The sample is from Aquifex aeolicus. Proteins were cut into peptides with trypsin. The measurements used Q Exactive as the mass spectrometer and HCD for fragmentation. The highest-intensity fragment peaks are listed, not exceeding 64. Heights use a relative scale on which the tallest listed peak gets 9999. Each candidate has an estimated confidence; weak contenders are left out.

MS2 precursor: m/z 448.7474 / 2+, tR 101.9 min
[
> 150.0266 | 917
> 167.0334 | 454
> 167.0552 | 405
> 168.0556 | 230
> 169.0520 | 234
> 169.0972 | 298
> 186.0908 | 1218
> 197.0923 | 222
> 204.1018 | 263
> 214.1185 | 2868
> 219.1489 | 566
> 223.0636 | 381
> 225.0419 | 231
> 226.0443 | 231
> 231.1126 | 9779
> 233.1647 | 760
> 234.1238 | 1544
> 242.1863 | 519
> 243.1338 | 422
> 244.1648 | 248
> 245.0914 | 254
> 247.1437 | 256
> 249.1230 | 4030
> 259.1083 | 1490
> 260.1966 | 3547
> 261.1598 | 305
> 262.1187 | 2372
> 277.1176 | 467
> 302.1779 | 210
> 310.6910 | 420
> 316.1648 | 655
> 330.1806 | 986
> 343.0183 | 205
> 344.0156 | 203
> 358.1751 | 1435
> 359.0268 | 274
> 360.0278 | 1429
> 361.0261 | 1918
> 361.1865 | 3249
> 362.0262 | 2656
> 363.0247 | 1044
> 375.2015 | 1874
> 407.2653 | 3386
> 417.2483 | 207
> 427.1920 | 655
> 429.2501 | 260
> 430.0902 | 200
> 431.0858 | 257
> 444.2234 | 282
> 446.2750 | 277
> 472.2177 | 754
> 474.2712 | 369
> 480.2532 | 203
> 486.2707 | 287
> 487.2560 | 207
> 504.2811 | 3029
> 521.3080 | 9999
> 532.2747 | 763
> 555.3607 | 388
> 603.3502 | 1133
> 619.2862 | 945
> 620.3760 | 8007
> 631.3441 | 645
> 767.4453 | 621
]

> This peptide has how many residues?
The peptide is 7 residues long.

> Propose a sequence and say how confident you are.
EFVNFLK
Certainty: 99%

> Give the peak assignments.
int VN	214.12
int FV-CO	219.15
int NF-CO	234.12
y2-H2O+	242.19
int FV	247.14
a2+	249.12
b2-H2O+	259.11
y2+	260.20
y4++	261.16
int NF	262.12
b2+	277.12
y5-NH3++	302.18
y5++	310.69
b3-H2O+	358.18
int FVN	361.19
int NFL	375.20
y3+	407.27
b4-H2O+	472.22
int VNFL	474.27
y4-NH3+	504.28
y4+	521.31
y5-NH3+	603.35
b5-H2O+	619.29
y5+	620.38
y6+	767.45

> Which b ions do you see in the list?
b2.